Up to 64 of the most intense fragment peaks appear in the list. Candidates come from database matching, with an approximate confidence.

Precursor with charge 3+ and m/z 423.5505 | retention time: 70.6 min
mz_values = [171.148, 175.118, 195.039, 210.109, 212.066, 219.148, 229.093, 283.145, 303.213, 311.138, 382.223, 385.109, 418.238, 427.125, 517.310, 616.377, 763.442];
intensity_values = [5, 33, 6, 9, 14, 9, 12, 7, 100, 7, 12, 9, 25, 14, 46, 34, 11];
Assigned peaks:
y1 +R: 175.118
y2 +K: 303.213
y3 +D: 418.238
y4 +V: 517.310
y5 +V: 616.377
y6 +F: 763.442
y6 2+: 382.223
b2 +NN: 229.093
b2-NH3: 212.066
int(YF-CO): 283.145
int(YF): 311.138
Best match: NNNYFVVDKR
Assignment confidence: almost certain
Mods: none | Elemental formula: C56H85N17O17 | Calculated monoisotopic mass: 1267.6309 Da | Explained intensity: 85% | Precursor neutral mass: 1267.630 Da | Residues whose order the peaks leave open: N3-Y4

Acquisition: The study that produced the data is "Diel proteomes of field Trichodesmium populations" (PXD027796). Sample details: organism: Trichodesmium; material: colonies of mixed morphology; setting: open ocean surface, subtropical Atlantic; extract: SDS protein extract, tryptic digest. The digestion used trypsin. Instrument for these spectra: Q Exactive HF.